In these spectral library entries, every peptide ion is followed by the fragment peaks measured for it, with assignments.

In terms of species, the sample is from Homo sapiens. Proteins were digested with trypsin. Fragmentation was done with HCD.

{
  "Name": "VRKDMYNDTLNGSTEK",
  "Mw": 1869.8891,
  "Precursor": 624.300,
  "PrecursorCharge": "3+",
  "x": [128.060,129.102,130.085,136.076,147.113,150.111,187.144,190.719,201.125,230.077,239.150,258.143,276.154,284.009,309.175,359.203,377.203,383.207,384.272,407.713,412.698,428.074,432.220,445.714,454.725,499.297,503.224,511.738,521.256,522.250,544.743,553.256,553.755,578.784,596.298,618.282,618.628,630.341,635.203,635.299,748.384,793.403,849.431,964.453,985.069,1022.467,1078.485,1079.471,1106.491,1188.021],
  "rel_int": [30,124,47,395,78,29,80,39,40,49,82,59,56,52,64,203,96,383,55,85,52,51,53,60,69,216,111,195,314,71,88,77,116,54,69,98,112,113,85,999,567,186,347,219,58,97,100,64,62,64],
  "label": ["","y1-H2O+","y1-NH3+","immonium Y","y1+","","","","","internal ND","b2-NH3+","y2-H2O+","y2+","","","","y3+","","b3+","","","","","b7-NH3++","","b4+","b8-NH3++","b8++","y5+","","","b9-H2O++","b9-NH3++","","","","precursor-NH3+++","b5+","","y6+","y7+","b6+","y8+","y9+","","b8+","y10+","","b9-NH3+",""]
}
Confidence in the match: 90%

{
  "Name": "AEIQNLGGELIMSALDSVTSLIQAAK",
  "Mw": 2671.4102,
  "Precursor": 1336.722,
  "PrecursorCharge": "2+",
  "x": [147.113,173.092,200.139,201.087,218.150,225.098,225.123,226.082,228.134,242.150,243.108,244.093,253.081,259.177,269.149,289.187,300.155,311.170,313.186,314.171,331.197,339.166,353.181,356.192,357.177,371.191,383.193,396.186,399.234,400.218,410.203,417.245,424.254,426.162,428.212,442.228,452.247,453.208,454.189,468.208,469.275,470.259,471.219,511.250,513.303,516.285,518.226,530.329,538.261,539.244,541.297,555.277,556.272,567.275,577.269,582.251,584.303,585.291,598.316,599.276,624.335,638.313,641.361,643.412,651.344,652.328,656.320,669.354,680.363,686.317,695.334,709.351,712.358,726.378,730.446,766.373,805.376,808.412,809.417,831.493,856.441,895.416,912.439,930.563,969.460,987.466,990.480,1008.498,1017.593,1025.528,1100.562,1132.616,1245.704,1316.743,1403.771,1534.811,1647.891,1648.898,1760.975,1948.036],
  "rel_int": [130,202,164,779,280,119,155,159,307,759,611,170,172,139,130,467,137,148,128,542,200,317,145,867,441,161,134,235,371,492,130,999,121,117,192,318,126,180,128,151,162,357,193,245,144,114,147,945,130,726,115,125,771,170,144,270,158,118,165,134,270,169,200,393,115,490,116,705,148,121,198,169,182,124,611,184,126,111,117,950,195,266,343,179,133,155,119,171,608,190,141,450,479,373,617,875,317,370,226,179],
  "label": ["y1+","a2+","y2-H2O+","b2+","y2+","","","internal GGE-H2O","internal NL","internal IQ","internal QN","internal GGE","","","","y3+","internal GEL","","internal IQA","b3+","","","internal EIQ-H2O","internal IQN","internal LGGE","internal EIQ","","","y4-H2O+","y4-NH3+","","y4+","","","","b4+","","","","","internal IQNL","","","","y5-NH3+","","","y5+","b5-H2O+","b5-NH3+","","","b5+","","","","","","","","","","a6+","y6+","b6-H2O+","b6-NH3+","","b6+","","","","b7-NH3+","","b7+","y7+","b8-NH3+","","","","y8+","","b9-NH3+","b9+","y9+","","","","b10-NH3+","y10+","b10+","","y11+","y12+","y13+","y14+","y15+","y16+","y16+ isotope","y17+",""]
}
Confidence in the match: 99%

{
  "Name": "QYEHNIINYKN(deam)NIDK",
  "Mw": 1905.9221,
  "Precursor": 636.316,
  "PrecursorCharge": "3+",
  "x": [110.071,120.080,129.102,130.086,136.075,143.118,144.080,147.112,171.092,175.118,200.139,207.113,219.113,221.103,226.118,228.134,230.076,235.107,244.129,246.123,247.107,249.098,250.118,252.109,256.616,262.139,264.134,267.108,270.613,274.118,275.102,278.113,292.128,292.165,315.166,327.634,336.639,341.217,343.159,362.155,363.141,365.192,366.697,370.179,370.675,375.222,379.184,381.151,384.176,389.180,403.159,448.228,458.187,471.254,472.226,489.265,494.236,497.739,505.251,512.223,513.206,521.234,540.218,541.200,558.228,586.281,587.262,604.292,627.249,630.311,630.641,634.319,654.261,655.244,672.272,675.354,732.386,739.350,740.334,748.361,749.343,757.359,758.344,767.346,768.329,785.356,861.439,863.392,880.431,881.412,895.451,898.438,942.442,943.446,992.463,994.485,995.459,1009.491,1122.575,1158.520],
  "rel_int": [302,95,999,469,655,62,103,596,67,236,229,59,54,64,146,232,316,74,103,132,414,75,151,159,52,692,279,201,73,139,60,72,79,145,55,724,79,67,121,95,80,98,67,409,112,146,84,139,215,101,126,87,88,102,57,495,68,71,51,51,139,61,152,208,76,151,65,967,131,68,119,54,308,837,200,55,401,51,145,64,88,52,85,215,611,159,67,73,62,206,189,60,74,127,85,73,171,327,132,97],
  "label": ["immonium H","","y1-H2O+","y1-NH3+","immonium Y","","","y1+","","","internal NI-CO","","","","","internal NI","internal N(deam)N","","y2-H2O+","","","internal EH-H2O","internal NY-CO","internal HN","","y2+","a2+","internal EH","b4-H2O++","b2-H2O+","b2-NH3+","internal NY","b2+","internal YK","","b5-H2O++","b5++","internal NII","internal N(deam)NI","","internal EHN-H2O","internal HNI","y6++","","","y3+","","internal EHN","b6-H2O++","","b3-H2O+","y7++","internal N(deam)NID","y4-H2O+","","y4+","internal EHNI","b8-H2O++","y8++","","","internal NYKN(deam)","b4-H2O+","b4-NH3+","b4+","y5-H2O+","y5-NH3+","y5+","","precursor-H2O+++","precursor-NH3+++","","b5-H2O+","b5-NH3+","b5+","y11++","y6+","","","","","a6+","b12-NH3++","b6-H2O+","b6-NH3+","b6+","","","b7-H2O+","b7-NH3+","y7+","b7+","","","y8-NH3+","","b8-NH3+","y8+","y9+","b9-NH3+"]
}
Confidence in the match: 95%

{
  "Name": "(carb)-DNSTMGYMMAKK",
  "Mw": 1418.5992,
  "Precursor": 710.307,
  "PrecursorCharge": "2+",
  "x": [101.071,102.055,104.053,110.072,115.050,115.087,120.081,127.087,129.066,129.102,130.086,131.045,132.077,133.043,136.076,147.113,157.061,157.097,158.964,159.040,159.092,161.092,171.077,173.129,174.088,175.119,183.149,184.072,197.128,200.103,200.139,201.123,202.082,204.134,212.066,216.098,221.092,226.083,230.077,240.134,243.109,246.124,246.182,247.075,247.105,255.072,257.197,258.145,267.110,271.140,273.083,275.208,295.107,299.098,301.188,319.097,324.094,329.182,332.119,342.104,346.245,348.190,352.133,360.116,360.159,382.135,408.112,423.168,425.140,426.130,443.152,474.756,477.283,483.171,521.773,541.763,548.303,608.332,624.234,646.269,647.340,647.788,680.288,701.342,702.804,716.392,738.379,771.388,786.426,813.439,828.408,830.402,870.467,884.510,946.462,948.504,959.450,1042.529,1060.502,1147.513],
  "rel_int": [99,63,210,319,62,33,248,76,34,999,230,138,89,69,395,433,78,33,33,205,78,33,96,104,94,233,75,86,38,106,230,146,116,61,119,164,36,96,247,214,109,34,35,313,60,84,70,139,68,40,271,199,74,38,164,76,71,176,68,235,218,39,260,74,203,82,69,32,200,39,216,67,143,79,64,107,58,125,35,33,105,37,39,72,68,77,65,78,83,76,384,98,194,172,35,113,276,106,140,76],
  "label": ["","","immonium M","","","","","","","y1-H2O+","y1-NH3+","a1+","","","immonium Y","y1+","","","","b1+","","","","","","","","","","","","","","","","","","","","","","","","","","b2-H2O+","y2-H2O+","","","","b2+","y2+","","","","","","","a3+","b3-H2O+","y3+","","internal MGY","b3+","","","","","","","b4-H2O+","","y4+","internal MGYM","","","","y5+","","","","","","","","","","y6+","","","y7+","","","","","","y8+","","y9+",""]
}
Confidence in the match: 99%